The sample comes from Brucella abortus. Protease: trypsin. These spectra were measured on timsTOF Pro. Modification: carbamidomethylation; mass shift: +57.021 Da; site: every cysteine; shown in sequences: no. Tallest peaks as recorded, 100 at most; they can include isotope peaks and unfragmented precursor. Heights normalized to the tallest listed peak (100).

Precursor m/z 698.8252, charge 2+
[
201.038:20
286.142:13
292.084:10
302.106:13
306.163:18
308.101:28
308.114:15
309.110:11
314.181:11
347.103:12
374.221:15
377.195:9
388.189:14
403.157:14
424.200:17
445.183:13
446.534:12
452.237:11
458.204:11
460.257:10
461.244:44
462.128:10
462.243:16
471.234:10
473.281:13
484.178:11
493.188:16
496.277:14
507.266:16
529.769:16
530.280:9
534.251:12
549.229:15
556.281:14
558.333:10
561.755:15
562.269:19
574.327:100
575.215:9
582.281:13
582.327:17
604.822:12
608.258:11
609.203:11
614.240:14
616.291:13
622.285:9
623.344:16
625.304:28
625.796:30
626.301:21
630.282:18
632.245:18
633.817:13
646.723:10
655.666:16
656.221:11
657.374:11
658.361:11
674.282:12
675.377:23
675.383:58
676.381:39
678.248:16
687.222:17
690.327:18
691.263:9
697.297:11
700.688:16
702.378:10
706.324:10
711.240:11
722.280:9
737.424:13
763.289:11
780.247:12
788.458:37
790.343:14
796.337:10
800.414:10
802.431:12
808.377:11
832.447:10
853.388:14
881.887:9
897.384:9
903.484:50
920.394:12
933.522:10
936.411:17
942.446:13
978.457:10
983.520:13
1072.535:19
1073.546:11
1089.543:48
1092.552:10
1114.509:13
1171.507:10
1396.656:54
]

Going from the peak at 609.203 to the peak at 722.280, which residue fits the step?
A difference of 113.077 is observed; it matches leucine or isoleucine (L/I), residue mass 113.084.

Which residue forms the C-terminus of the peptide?
The residue is arginine (R).

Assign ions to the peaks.
374.221 y4, 461.244 y5 +S, 574.327 y6 +L, 675.377 y7 +T, 788.458 y8 +L, 903.484 y9 +D, 452.237 y9++, 1089.543 y11 +GE, 625.304 y12++ +C, 308.101 b2 +FC, 609.203 b5 +GED, 722.280 b6 +L, 936.411 b8 +TL, 657.374 y7-H2O, 658.361 y7-NH3, 1072.535 y11-NH3, 616.291 y12-H2O++, 690.327 parent-NH3++, 347.103 internal-CGE, 462.128 internal-CGED, 462.243 y5 isotope, 1073.546 y11-NH3 isotope

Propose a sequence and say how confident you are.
{"FCGEDLTLSAAGR": "high"}

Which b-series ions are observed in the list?
b2, b5, b6 and b8.

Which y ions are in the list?
y4, y5, y6, y7, y8, y9, y11 and y12.

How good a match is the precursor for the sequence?
Compared with the calculated m/z (698.8299), the error amounts to -6.7 ppm.